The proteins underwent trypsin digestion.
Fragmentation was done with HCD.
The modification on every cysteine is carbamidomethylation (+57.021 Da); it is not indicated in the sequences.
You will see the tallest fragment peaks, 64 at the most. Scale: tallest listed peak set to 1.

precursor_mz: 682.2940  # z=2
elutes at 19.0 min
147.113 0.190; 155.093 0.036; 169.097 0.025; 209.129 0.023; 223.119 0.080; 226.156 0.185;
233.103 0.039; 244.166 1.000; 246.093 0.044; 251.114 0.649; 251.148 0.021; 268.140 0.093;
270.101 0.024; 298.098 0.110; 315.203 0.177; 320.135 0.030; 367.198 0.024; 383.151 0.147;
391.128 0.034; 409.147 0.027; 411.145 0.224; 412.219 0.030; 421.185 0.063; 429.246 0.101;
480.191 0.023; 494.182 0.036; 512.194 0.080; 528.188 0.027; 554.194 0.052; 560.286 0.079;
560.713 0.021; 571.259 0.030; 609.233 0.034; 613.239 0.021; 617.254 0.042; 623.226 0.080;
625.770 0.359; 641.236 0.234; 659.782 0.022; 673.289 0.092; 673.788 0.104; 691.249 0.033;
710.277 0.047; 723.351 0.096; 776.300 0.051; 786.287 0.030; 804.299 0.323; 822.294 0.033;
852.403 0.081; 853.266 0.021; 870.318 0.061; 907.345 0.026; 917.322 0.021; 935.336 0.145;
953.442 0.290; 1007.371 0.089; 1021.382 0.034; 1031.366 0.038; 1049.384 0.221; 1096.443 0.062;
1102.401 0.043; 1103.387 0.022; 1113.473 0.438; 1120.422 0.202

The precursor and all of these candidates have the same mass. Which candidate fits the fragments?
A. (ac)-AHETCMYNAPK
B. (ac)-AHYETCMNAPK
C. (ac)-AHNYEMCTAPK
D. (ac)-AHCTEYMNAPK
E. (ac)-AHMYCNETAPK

D.

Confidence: 99%
Identified fragments:
147.113	y1
169.097	internal AP
223.119	a2
226.156	y2-18
233.103	b2-18
244.166	y2
246.093	internal MN
251.114	b2
270.101	internal HC-28
298.098	internal HC
315.203	y3
383.151	a3
391.128	internal CTE
411.145	b3
412.219	y4-17
429.246	y4
480.191	internal YMNA
494.182	b4-18
512.194	b4
528.188	internal HCTE
554.194	internal CTEY
560.286	y5
560.713	b9^2
613.239	a5
617.254	y10-17^2
623.226	b5-18
625.770	y10^2
641.236	b5
673.289	prec-18^2
673.788	prec-18^2 iso1
723.351	y6
776.300	a6
786.287	b6-18
804.299	b6
907.345	a7
917.322	b7-18
935.336	b7
953.442	y8
1021.382	a8
1031.366	b8-18
1049.384	b8
1096.443	y9-17
1102.401	b9-18
1103.387	b9-17
1113.473	y9
1120.422	b9